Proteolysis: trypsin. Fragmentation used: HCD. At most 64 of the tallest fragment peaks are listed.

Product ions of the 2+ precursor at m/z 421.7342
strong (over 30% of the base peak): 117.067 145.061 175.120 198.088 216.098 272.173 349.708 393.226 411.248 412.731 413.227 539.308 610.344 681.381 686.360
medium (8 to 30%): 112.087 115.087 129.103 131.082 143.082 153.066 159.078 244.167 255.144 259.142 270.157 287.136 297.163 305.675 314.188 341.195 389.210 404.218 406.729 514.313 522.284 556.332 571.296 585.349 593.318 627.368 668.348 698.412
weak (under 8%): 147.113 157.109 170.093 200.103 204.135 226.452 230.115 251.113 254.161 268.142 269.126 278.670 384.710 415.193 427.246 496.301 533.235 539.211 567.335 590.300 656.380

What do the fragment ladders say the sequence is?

The precursor ion (m/z 421.7342, charge 2+) has a neutral mass of 841.454 Da.

Start at 19.018 (water plus a proton) and follow the y series from the C-terminus:
y1 175.120: +156.102 = R
y2 272.173: +97.053 = P
y4 556.332: +284.159 = possibly Q + R (order not shown)
y5 627.368: +71.036 = A
y6 698.412: +71.044 = A
Remainder from the last y ion to MH+: 144.05 = possibly G + S (order not shown)

b ladder as read from the N-terminus, with a proton (1.007) as the base:
b2 145.061: +144.054 = possibly G + S (order not shown)
b3 216.098: +71.037 = A
b4 287.136: +71.038 = A
b5 415.193: +128.057 = Q
b6 571.296: +156.103 = R
b7 668.348: +97.052 = P
Last b ion to whole peptide (MH+, less water): 156.10 = R

The steps fix (144.054 Da)AAQRPR, where a mass stands for residues that they leave open.

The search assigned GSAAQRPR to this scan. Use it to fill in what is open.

The gap of 144.054 is GS, calculated 144.053.
Whole peptide: calculated 841.452 Da, measured 841.454.

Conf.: 99%
Assignments:
175.12  y1+
272.17  y2+
556.33  y4+
278.67  y4++
627.37  y5+
314.19  y5++
698.41  y6+
349.71  y6++
393.23  y7++
145.06  b2+
216.10  b3+
287.14  b4+
415.19  b5+
571.30  b6+
668.35  b7+
157.11  y1-H2O+
254.16  y2-H2O+
255.14  y2-NH3+
411.25  y3-NH3+
539.31  y4-NH3+
270.16  y4-NH3++
610.34  y5-NH3+
305.68  y5-NH3++
681.38  y6-NH3+
341.20  y6-NH3++
384.71  y7-NH3++
198.09  b3-H2O+
269.13  b4-H2O+
117.07  a2+
259.14  a4+
412.73  prec-H2O++
413.23  prec-NH3++
115.09  AA-CO internal
131.08  SA-CO internal
143.08  AA internal
159.08  SA internal
200.10  AQ internal
230.12  SAA internal
427.25  AAQR internal
112.09  imm. R-NH3